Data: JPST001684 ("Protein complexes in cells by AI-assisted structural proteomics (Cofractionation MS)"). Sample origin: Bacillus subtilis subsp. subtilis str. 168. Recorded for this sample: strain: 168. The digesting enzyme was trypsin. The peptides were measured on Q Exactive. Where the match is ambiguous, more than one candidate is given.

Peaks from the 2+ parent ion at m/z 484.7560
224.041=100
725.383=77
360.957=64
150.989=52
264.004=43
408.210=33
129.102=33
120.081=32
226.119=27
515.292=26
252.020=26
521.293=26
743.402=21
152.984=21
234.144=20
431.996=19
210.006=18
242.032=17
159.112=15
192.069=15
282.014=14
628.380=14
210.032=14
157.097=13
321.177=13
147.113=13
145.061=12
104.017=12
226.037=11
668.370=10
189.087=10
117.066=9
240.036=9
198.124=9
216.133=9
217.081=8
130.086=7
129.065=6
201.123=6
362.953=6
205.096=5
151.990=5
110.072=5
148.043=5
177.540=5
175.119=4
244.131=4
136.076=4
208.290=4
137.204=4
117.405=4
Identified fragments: 147.113: y1, 234.144: y2, 321.177: y3, 408.210: y4, 521.293: y5, 725.383: y7, 145.061: b2, 244.131: b3, 129.102: y1-18, 130.086: y1-17, 226.119: b3-18, 117.066: a2, 216.133: a3, 120.081: immonium F
Candidates:
- GSVGFISSSK 0.99
Molecular formula: C42H69N11O15
Error: -0.0 ppm
Share of listed intensity explained: 33%
Bonds covered: 7 of 9
Protein match: Putative formate dehydrogenase YrhE (yrhE, Q795Y4)
Residues: 358-367
Taxon: Bacillus subtilis
Measured neutral mass: 967.497 Da
Residues whose order the peaks leave open: G1-S2, G4-F5